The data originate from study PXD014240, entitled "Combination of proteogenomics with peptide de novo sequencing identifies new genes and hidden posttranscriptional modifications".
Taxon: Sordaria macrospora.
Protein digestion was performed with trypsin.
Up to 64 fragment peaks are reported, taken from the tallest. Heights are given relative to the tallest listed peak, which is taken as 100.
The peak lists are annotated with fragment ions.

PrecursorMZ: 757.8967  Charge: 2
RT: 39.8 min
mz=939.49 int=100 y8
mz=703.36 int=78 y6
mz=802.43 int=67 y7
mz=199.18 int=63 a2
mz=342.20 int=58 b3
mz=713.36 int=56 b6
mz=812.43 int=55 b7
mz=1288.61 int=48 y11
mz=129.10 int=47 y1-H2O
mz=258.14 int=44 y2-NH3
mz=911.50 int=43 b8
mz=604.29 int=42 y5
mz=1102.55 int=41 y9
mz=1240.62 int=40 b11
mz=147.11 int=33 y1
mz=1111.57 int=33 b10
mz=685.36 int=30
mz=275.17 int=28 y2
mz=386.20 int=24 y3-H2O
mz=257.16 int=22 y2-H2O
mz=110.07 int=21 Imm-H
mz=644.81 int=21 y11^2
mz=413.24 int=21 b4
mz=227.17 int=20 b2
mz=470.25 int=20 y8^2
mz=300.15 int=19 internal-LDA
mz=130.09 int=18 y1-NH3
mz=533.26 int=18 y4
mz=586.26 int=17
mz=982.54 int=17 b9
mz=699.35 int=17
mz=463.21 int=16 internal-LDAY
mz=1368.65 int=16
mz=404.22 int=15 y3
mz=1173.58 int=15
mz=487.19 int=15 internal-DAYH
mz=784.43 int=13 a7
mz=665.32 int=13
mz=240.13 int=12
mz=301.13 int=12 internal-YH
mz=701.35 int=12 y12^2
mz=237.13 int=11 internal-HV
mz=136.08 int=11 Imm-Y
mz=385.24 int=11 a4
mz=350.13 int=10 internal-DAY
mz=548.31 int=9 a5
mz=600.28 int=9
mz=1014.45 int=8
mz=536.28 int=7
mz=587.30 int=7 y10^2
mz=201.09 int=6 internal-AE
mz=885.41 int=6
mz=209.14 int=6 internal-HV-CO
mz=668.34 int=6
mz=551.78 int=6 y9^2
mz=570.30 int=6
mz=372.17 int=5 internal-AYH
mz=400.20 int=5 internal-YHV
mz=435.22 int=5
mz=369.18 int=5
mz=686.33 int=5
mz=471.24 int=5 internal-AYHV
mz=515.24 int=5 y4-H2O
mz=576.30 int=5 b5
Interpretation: LLDAYHVVAEEQK
Match probability: 99%
Modified residues: none | Elemental formula: C68H107N17O22 | Theoretical neutral mass: 1513.7777 Da | Share of listed intensity explained: 88% | Bond coverage: 12 of 12 | Protein: Stress-response A/B barrel domain-containing protein (SMACR_02890, A0A8S8ZNL7) | Residues: 27-39 | Residues whose order the peaks leave open: none